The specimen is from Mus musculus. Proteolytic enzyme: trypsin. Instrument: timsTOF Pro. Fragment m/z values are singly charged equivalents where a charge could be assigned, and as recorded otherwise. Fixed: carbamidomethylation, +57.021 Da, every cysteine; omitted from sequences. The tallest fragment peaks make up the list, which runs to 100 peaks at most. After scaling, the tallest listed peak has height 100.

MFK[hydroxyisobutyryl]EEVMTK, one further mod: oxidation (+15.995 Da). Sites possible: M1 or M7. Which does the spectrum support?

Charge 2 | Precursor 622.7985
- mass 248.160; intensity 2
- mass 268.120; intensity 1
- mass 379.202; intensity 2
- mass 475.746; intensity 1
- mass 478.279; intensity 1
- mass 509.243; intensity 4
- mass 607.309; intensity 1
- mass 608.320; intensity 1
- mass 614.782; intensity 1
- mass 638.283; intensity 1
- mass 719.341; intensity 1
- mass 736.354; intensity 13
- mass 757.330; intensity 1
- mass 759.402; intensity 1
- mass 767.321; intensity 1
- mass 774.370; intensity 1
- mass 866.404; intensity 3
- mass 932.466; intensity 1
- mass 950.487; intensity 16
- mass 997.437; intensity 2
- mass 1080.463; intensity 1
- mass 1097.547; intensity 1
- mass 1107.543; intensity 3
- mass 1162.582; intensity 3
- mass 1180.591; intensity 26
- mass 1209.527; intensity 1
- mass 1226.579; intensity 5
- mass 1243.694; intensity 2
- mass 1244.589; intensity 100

Site: M1. Peptide: M[Oxidation]FK[hydroxyisobutyryl]EEVMTK. Supporting ion data: b3 at 509.243, y6 at 736.354 and y7 at 950.487. Fit: M1, not M7.

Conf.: 90%
Annotated peaks:
* 248.160 = y2
* 379.202 = y3
* 475.746 = y7++
* 509.243 = b3
* 607.309 = y5
* 638.283 = b4
* 736.354 = y6
* 767.321 = b5
* 866.404 = b6
* 932.466 = y7-H2O
* 950.487 = y7
* 997.437 = b7
* 1080.463 = b8-H2O
* 1097.547 = y8
* 1244.589 = prec